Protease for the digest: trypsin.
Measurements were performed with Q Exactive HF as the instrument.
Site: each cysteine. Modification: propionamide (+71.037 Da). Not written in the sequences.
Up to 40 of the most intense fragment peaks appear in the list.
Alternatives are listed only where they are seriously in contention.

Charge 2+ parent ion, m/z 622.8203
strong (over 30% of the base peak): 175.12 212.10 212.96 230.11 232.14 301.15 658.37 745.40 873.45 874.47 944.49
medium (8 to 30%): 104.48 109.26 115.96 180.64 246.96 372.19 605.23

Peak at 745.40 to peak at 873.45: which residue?
The gap comes to 128.05. The residue that fits is glutamine (Q), residue mass 128.06.

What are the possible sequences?
GTAAAQSGGQALGR (very strong, 99%)

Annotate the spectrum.
175.12 is y1, 212.10 is b3-H2O, 230.11 is b3, 232.14 is y2, 301.15 is b4, 372.19 is b5, 658.37 is y7, 745.40 is y8, 873.45 is y9, 944.49 is y10

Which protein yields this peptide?
DNA-binding protein REPIN1 (REPIN1, Q0VCC5), residues 42 to 55.

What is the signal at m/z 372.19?
You are looking at b5 at m/z 372.19, which corresponds to the first 5 residues (GTAAA), charge 1+.

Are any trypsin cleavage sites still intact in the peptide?
No missed sites.

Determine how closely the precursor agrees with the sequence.
The error is -0.7 ppm, given a calculated m/z of 622.8207.